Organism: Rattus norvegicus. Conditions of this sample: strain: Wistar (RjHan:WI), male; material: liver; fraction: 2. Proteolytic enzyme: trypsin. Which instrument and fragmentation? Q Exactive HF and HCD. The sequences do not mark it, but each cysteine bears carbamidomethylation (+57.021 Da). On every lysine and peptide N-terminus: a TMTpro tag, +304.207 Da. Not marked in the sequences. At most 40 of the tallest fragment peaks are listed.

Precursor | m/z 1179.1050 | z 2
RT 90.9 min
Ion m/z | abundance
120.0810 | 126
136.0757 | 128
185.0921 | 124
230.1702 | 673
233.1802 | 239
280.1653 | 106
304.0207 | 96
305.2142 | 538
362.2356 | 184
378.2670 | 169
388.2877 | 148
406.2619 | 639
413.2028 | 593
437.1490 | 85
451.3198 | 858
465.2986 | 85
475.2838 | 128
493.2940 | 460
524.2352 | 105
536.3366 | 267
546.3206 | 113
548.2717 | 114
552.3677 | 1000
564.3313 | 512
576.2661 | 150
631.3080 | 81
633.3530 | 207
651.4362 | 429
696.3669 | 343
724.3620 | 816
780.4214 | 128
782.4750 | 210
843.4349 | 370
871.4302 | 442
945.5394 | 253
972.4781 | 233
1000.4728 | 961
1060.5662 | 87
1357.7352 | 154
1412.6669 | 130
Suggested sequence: TSACFEPSLDYMVTK, probability 0.99
Theoretical neutral mass: 2356.1940 Da
From protein: Carbamoyl-phosphate synthase [ammonia], mitochondrial (Cps1, P07756)
Fragment matches: y1 = 451.3198, y2 = 552.3677, y3 = 651.4362, y4 = 782.4750, y5 = 945.5394, y6 = 1060.5662, y9 = 1357.7352, b1 = 406.2619, b2 = 493.2940, b3 = 564.3313, b4 = 724.3620, b5 = 871.4302, b6 = 1000.4728, b10 = 1412.6669, b2-H2O = 475.2838, b3-H2O = 546.3206, a1 = 378.2670, a2 = 465.2986, a3 = 536.3366, a4 = 696.3669, a5 = 843.4349, a6 = 972.4781, internal PS = 185.0921, internal PSLD = 413.2028, internal CFE = 437.1490, internal PSLDY = 576.2661, Imm-F = 120.0810, Imm-Y = 136.0757, whole tag = 305.2142